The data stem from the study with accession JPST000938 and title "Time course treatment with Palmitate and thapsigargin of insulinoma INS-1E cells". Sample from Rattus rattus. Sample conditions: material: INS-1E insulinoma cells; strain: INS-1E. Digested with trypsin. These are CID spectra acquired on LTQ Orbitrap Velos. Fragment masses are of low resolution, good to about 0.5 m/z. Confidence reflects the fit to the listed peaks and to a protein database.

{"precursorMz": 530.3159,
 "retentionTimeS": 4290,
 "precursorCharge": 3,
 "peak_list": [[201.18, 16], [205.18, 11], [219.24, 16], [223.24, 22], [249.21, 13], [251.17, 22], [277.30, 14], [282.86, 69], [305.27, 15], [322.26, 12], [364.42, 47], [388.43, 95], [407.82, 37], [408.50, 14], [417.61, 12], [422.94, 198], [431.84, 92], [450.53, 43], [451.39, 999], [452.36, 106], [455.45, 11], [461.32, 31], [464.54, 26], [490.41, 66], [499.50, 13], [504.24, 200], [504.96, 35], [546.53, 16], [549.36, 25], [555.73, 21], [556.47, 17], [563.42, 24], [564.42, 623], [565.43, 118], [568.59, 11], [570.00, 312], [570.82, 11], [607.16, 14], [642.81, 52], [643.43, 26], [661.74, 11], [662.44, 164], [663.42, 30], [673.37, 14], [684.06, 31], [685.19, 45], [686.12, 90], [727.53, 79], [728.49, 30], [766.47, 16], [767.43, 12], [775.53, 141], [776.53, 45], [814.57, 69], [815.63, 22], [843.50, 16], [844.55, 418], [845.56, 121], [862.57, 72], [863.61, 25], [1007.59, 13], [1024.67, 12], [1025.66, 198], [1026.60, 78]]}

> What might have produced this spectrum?
[iTRAQ8plex]-DELLSYIK[iTRAQ8plex] (confidence 99%)

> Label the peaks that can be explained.
ion	m/z
y2^2	282.86
y3^2	364.42
b4^2	388.43
y4^2	407.82
b5-H2O^2	422.94
b5^2	431.84
y1	451.39
y1 M+1	452.36
y5^2	464.54
b6-H2O^2	504.24
b2	549.36
y2	564.42
y2 M+1	565.43
b7^2	570.00
b3	662.44
b3 M+1	663.42
y3	727.53
y3 M+1	728.49
b4	775.53
b4 M+1	776.53
y4	814.57
y4 M+1	815.63
b5-H2O	844.55
b5-H2O M+1	845.56
b5	862.57
b5 M+1	863.61
b6	1025.66
b6 M+1	1026.60

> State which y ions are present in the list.
y1, y2, y3, y4 and y5.

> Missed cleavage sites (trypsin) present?
Zero.

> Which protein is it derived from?
CCA tRNA nucleotidyltransferase 1, mitochondrial (Trnt1, Q4VBH2, Rattus norvegicus), residues 425 to 432.

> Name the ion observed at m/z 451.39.
Assignment for m/z 451.39: y1, i.e. the last residue (K), charge 1+.